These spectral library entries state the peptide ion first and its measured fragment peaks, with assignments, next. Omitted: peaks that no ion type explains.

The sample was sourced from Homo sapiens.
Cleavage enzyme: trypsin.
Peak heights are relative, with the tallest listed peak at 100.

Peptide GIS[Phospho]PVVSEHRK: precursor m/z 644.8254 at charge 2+
467.271	39 = y8-H2O²⁺
510.787	51 = y9-H3PO4²⁺
534.232	21 = b5
559.770	55 = y9²⁺
622.356	28 = b7-H3PO4
656.349	100 = y5
738.402	19 = y6-NH3
755.410	87 = y6
951.548	69 = y8
1101.505	77 = y9-NH3
Chance of being right: 0.99

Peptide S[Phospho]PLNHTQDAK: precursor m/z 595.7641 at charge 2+
378.149	46 = b3
461.233	32 = y4
512.264	68 = y9²⁺
531.269	47 = b5-H3PO4
562.277	55 = y5
586.766	36 = precursor-H2O²⁺
587.256	16 = precursor-NH3²⁺
587.270	49 = precursor-H2O²⁺ M+1
629.251	18 = b5
699.352	24 = y6
795.374	55 = y7-H2O
813.378	100 = y7
875.398	97 = b8-H3PO4
909.442	26 = y8-NH3
946.430	15 = b9-H3PO4
1044.402	14 = b9
Chance of being right: 0.99